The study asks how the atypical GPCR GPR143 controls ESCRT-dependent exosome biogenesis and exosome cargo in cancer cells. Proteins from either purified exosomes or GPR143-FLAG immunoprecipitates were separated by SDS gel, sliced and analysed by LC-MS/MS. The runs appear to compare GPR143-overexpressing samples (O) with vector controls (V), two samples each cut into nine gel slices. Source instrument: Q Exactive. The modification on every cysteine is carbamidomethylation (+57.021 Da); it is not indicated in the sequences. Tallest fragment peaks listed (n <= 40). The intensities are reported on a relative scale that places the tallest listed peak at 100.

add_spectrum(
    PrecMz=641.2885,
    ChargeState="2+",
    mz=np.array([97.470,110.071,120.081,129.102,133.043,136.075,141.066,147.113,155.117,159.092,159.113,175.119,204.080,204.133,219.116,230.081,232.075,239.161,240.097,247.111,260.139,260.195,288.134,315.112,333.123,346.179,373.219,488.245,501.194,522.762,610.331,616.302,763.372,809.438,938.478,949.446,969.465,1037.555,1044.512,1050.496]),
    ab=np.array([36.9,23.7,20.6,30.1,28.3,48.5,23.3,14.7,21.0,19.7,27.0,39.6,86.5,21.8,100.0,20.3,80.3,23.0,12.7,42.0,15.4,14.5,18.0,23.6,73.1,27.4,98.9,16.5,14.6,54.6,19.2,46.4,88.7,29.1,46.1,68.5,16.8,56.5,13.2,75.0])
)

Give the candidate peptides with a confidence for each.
{"CATWFQDPTR": "firm, 99%"}

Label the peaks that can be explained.
373.219 [y3], 763.372 [y6], 204.080 [a2], 232.075 [b2], 1050.496 [y8], 333.123 [b3], 949.446 [y7], 616.302 [y5], 175.119 [y1], 133.043 [a1], 315.112 [b3-H2O], 120.081 [immonium F], 159.092 [immonium W], 288.134 [int TW], 488.245 [y4], 260.139 [int TW-CO], 501.194 [b4-H2O]

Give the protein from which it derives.
Mitochondrial glutathione transporter SLC25A39 (SLC25A39, Q9BZJ4), residues 94 to 103.

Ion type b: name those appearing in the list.
b2 and b3.